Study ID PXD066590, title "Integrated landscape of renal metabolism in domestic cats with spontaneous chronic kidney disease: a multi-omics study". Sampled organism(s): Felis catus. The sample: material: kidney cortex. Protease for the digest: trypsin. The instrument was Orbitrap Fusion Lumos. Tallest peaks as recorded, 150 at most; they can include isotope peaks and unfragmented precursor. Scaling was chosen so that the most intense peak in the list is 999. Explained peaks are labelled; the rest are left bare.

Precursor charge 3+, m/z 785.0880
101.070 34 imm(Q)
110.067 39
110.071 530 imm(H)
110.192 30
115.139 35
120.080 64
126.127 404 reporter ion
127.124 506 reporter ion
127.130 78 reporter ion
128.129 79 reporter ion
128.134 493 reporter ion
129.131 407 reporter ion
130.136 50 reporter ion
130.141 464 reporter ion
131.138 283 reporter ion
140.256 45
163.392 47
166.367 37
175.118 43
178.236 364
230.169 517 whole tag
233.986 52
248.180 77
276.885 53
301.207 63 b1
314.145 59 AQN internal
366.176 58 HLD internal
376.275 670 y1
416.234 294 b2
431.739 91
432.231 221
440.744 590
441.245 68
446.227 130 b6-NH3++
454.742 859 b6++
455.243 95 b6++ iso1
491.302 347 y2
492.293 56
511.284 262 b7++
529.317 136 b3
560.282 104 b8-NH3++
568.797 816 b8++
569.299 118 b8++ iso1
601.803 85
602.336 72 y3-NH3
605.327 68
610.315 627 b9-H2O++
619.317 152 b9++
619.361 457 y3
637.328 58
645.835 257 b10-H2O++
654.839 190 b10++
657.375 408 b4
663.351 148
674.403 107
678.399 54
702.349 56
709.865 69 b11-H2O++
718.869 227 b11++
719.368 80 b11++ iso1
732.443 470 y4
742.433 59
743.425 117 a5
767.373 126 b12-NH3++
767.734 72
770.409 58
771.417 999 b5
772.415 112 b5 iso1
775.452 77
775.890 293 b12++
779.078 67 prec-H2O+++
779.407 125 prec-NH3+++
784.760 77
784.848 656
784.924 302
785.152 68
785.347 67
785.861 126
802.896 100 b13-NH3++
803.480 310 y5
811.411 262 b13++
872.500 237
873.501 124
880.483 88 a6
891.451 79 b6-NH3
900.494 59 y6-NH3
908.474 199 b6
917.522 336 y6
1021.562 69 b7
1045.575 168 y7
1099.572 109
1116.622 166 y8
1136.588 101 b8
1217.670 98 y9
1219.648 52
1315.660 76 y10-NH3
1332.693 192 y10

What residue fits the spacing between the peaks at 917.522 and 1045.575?
Gap of 128.053 observed, consistent with residue mass 128.059 for glutamine (Q).

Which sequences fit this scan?
[+229.1629]-ADLQNHLDTAQNALQDK[+229.1629], near certain

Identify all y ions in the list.
y1, y2, y3, y4, y5, y6, y7, y8, y9 and y10.

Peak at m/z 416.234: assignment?
Ion: b2. m/z: 416.234. Corresponds to the first 2 residues (AD), charge 1+.

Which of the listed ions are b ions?
b1, b2, b3, b4, b5, b6, b7, b8, b9, b10, b11, b12 and b13.